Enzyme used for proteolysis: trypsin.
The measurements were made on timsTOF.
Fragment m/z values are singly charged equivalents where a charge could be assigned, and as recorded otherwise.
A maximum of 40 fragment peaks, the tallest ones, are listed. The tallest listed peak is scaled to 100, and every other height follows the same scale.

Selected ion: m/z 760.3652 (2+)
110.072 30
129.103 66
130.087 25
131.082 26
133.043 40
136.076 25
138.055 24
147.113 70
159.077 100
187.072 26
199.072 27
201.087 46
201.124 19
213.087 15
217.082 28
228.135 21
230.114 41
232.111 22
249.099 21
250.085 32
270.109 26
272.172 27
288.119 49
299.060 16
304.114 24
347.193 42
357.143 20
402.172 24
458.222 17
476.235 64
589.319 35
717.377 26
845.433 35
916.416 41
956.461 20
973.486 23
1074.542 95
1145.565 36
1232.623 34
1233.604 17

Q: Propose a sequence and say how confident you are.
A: TGESATQQQIEAEK, confident, 99%

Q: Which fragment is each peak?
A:
129.103: y1-H2O
130.087: y1-NH3
131.082: a2
147.113: y1
159.077: b2
187.072: GE internal
199.072: ES-H2O internal
201.087: EA internal
217.082: ES internal
230.114: TQ internal
270.109: b3-H2O
288.119: b3
347.193: y3
357.143: b4-H2O
458.222: y4-H2O
476.235: y4
589.319: y5
717.377: y6
845.433: y7
956.461: y8-NH3
973.486: y8
1074.542: y9
1232.623: y11

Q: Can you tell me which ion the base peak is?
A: Identity of m/z 159.077: b2 - the first 2 residues (TG), charge 1+.

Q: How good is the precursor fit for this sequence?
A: The m/z calculates to 760.3654, so the error is -0.2 ppm.

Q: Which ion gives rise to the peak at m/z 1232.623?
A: Ion y11 is the peak at m/z 1232.623: the last 11 residues (SATQQQIEAEK), charge 1+.

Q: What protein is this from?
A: Lipid scramblase CLPTM1L (Clptm1l, Q8BXA5), residues 145 to 158.